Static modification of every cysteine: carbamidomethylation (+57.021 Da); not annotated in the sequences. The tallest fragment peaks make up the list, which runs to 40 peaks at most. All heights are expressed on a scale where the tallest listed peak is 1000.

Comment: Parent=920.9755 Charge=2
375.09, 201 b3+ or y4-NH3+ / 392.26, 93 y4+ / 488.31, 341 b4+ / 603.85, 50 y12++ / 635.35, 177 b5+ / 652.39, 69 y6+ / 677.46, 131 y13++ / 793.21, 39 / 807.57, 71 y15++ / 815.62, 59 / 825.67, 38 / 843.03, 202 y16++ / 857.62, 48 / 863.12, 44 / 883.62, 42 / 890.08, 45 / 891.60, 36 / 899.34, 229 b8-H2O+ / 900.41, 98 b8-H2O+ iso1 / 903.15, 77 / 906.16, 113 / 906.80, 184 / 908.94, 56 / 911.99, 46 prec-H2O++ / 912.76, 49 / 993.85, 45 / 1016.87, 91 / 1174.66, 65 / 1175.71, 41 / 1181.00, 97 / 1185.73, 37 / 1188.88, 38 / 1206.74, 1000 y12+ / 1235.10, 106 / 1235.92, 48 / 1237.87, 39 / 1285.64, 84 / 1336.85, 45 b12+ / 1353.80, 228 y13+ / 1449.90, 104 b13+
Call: (carb)-IAFLFPGQGSQFIGMGK
Assignment confidence: strong
Theoretical neutral mass: 1839.9342 Da; Precursor mass error: +1.2 ppm; Explained intensity: 67%

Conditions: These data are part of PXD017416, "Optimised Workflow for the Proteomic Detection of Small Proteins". The specimen is from Bacillus subtilis subsp. subtilis str. 168. Conditions of this sample: strain: 168 trp+; material: cells; extract: Lys-C digest; method: LTQ Orbitrap Elite, CID. Ions fragmented via CID. Expect fragment mass errors of up to 0.5 m/z.